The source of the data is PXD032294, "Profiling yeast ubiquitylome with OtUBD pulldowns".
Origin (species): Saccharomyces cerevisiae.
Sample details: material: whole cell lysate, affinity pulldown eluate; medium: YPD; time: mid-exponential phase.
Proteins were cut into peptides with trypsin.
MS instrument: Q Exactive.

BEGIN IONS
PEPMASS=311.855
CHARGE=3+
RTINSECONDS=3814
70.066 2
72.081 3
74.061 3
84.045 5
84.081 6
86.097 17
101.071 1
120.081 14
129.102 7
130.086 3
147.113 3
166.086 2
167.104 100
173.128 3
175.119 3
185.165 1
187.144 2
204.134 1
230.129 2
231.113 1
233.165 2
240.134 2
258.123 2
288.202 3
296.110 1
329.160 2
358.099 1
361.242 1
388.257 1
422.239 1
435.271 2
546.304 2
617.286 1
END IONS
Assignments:
ion	m/z
y1	175.119
y2	288.202
y3	435.271
y4-NH3	546.304
b2-H2O	240.134
imm E-H2O	84.045
imm K-NH3	84.081
imm L/I	86.097
imm Q	101.071
imm F	120.081
Likeliest peptide: KELQFIR [0.90]
Modified residues: none
Theoretical neutral mass: 932.5444 Da
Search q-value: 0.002
Protein's organism: Saccharomyces cerevisiae
Observed mass: 932.543 Da
Stretches of unproven order: K1-Q4